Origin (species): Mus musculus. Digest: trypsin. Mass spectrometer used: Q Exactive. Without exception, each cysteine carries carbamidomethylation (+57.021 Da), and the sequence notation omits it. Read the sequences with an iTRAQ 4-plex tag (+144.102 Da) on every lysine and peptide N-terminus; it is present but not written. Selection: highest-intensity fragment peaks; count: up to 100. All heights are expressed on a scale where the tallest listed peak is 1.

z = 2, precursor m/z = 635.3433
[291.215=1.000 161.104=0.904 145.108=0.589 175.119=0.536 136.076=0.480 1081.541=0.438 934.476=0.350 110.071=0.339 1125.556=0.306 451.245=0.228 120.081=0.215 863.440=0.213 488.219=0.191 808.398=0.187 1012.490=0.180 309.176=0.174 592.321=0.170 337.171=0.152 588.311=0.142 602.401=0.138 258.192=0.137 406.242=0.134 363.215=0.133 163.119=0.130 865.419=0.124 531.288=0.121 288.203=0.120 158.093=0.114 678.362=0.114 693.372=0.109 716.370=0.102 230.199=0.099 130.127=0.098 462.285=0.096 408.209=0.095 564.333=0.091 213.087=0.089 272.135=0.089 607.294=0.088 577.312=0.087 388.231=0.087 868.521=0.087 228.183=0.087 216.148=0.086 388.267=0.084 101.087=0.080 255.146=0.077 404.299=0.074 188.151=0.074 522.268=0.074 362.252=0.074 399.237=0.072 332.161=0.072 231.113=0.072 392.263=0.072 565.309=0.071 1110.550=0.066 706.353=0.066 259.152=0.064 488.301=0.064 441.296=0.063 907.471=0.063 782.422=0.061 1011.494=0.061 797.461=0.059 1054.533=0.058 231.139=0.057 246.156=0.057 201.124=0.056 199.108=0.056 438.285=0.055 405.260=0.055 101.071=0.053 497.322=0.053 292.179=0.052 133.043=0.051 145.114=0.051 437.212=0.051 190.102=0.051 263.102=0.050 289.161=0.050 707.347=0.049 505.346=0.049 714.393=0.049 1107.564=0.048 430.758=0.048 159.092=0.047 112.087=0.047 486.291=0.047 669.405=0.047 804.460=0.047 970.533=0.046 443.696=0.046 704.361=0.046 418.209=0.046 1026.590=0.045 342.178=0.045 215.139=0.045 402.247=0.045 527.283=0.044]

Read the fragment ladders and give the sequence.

The precursor is at m/z 635.3433, its charge is 2+, and its neutral mass is 1268.672 Da.

y series, C-terminal end first, starting from the mass of water plus a proton (19.018):
y1 291.215: +272.197 = K(+144.10)
y2 406.242: +115.027 = D
y3 592.321: +186.079 = W
y4 707.347: +115.026 = D
y5 808.398: +101.051 = T
y6 907.471: +99.073 = V
y7 1054.533: +147.062 = F
Mass difference, last y ion to MH+: 215.15 = A with the terminal +144.10

We read the b series from the N-terminus, starting from a proton (1.007):
b1 216.148: +215.141 = A with the terminal +144.10
b2 363.215: +147.067 = F
b3 462.285: +99.070 = V
b5 678.362: +216.077 = possibly D + T, or E + S (order not shown)
Delta mass, final b ion to full peptide (MH+ minus water): 573.31 = an unread stretch

The peptide AFVTDWDK is the match, with a theoretical mass of 1268.664 Da.

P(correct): 90%
Matched peaks:
  120.08 imm(F)
  145.11 whole tag
  159.09 imm(W)
  188.15 a1
  216.15 b1
  291.22 y1
  363.22 b2
  388.23 y2-H2O
  406.24 y2
  462.29 b3
  592.32 y3
  678.36 b5
  707.35 y4
  808.40 y5
  907.47 y6
  1054.53 y7